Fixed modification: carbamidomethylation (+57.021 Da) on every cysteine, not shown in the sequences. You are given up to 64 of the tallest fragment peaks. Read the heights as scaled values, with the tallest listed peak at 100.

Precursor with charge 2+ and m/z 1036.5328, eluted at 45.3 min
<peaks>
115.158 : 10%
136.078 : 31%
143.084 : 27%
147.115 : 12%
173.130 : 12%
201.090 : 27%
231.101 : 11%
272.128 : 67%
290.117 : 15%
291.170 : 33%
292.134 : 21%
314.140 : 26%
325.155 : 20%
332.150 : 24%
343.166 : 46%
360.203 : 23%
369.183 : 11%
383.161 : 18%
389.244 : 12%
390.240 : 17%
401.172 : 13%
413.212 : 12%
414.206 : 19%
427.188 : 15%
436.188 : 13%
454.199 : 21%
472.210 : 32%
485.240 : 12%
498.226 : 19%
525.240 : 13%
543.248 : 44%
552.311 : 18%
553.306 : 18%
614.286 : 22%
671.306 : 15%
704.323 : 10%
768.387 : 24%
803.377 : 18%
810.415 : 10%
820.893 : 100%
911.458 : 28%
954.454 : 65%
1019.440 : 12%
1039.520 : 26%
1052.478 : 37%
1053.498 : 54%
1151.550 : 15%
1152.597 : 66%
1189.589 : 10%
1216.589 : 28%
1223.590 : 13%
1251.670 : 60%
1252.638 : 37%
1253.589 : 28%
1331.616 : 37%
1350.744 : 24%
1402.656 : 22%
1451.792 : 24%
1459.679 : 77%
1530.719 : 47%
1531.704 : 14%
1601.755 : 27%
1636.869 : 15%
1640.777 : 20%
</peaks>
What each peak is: 136.078 is imm Y; 147.115 is y1; 290.117 is b3-H2O; 291.170 is y3; 390.240 is y4; 436.188 is b4; 553.306 is y5; 803.377 is b8-H2O; 810.415 is y7; 911.458 is y8; 1039.520 is y9; 1152.597 is y10; 1251.670 is y11; 1350.744 is y12; 1451.792 is y13; 1636.869 is y15
Top hit: GSYQGQTVVLQTQEYVGSK
Conf.: 99%
Runners-up: -
Mods: none
Formula: C90H142N24O32
Theoretical neutral mass: 2071.0222 Da
Mass error: +13.9 ppm
Backbone bonds with an ion: 12 of 18
Observed mass: 2071.051 Da
Residues the ladder does not order: G1-Q4, G5-Q6, Q13-E14, G17-S18
Probable second peptide in the scan: AAEAEAAGADYVGESEYLEK/2 at m/z 1036.98, with 143.084 is b2; 272.128 is b3; 343.166 is b4; 389.244 is y3; 472.210 is b5; 543.248 is b6; 552.311 is y4; 614.286 is b7; 671.306 is b8; 768.387 is y6; 954.454 is y8; 1216.589 is y10; 1331.616 is y11; 1402.656 is y12; 1459.679 is y13; 1530.719 is y14; 1601.755 is y15

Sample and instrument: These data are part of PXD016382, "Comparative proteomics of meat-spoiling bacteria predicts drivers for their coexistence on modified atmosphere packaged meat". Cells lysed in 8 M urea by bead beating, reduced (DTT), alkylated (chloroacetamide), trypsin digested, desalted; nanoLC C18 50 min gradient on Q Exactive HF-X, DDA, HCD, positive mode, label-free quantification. The sample: material: bacterial cells; medium: meat simulation medium; time: exponential growth phase. Cleavage enzyme: trypsin. MS instrument: Q Exactive HF-X | fragmentation: HCD.